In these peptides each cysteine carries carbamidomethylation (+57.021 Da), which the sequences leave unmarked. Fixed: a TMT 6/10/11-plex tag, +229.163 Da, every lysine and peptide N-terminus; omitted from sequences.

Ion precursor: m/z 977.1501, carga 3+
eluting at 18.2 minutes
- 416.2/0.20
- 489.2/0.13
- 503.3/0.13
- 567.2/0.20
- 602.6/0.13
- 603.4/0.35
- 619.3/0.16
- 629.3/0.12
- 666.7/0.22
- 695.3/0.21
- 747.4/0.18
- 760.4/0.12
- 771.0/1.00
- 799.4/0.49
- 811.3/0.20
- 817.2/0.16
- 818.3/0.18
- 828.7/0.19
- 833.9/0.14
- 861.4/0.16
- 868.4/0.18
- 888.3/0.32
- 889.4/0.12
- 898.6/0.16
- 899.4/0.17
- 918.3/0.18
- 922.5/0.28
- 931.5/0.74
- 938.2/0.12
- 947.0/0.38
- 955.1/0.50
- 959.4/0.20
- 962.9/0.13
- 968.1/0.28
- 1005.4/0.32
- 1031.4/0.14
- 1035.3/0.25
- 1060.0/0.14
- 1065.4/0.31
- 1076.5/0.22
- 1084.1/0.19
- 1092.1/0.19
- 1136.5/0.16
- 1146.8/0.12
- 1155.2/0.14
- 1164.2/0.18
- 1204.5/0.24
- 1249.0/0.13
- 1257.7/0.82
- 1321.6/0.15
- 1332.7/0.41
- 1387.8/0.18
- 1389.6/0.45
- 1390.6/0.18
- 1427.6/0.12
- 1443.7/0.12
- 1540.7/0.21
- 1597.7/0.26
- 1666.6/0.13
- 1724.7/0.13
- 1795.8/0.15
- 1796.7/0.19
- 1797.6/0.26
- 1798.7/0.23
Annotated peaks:
b2	416.2
b8(2+)	503.3
b10(2+)	567.2
b11(2+)	602.6
y4	603.4
y11(2+)	629.3
b13(2+)	695.3
y6	747.4
y14(2+)	771.0
y15(2+)	799.4
b6	811.3
y7	861.4
b7	868.4
y17(2+)	899.4
y19(2+)	962.9
b8	1005.4
y20(2+) or y9	1031.4
b20(2+)	1035.3
y21(2+)	1060.0
b9	1076.5
b21(2+)	1092.1
b23-H2O(2+)	1155.2
b23(2+)	1164.2
b11	1204.5
y11	1257.7
b12	1332.7
b13	1389.6
b13 M+1	1390.6
y13	1427.6
y14	1540.7
y15	1597.7
Call: GEP[Oxidation]GPQGHAGAQGP[Oxidation]P[Oxidation]GP[Oxidation]P[Oxidation]GINGSP[Oxidation]GGK
Certainty: 0.65
Neutral mass: 2928.428 Da

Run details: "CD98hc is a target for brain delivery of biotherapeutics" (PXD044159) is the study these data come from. Sample organism: Homo sapiens. Protease used: trypsin. Precursors were fragmented using CID; instrument: Orbitrap Fusion. Fragments were measured at unit resolution, so match them within 0.5 m/z.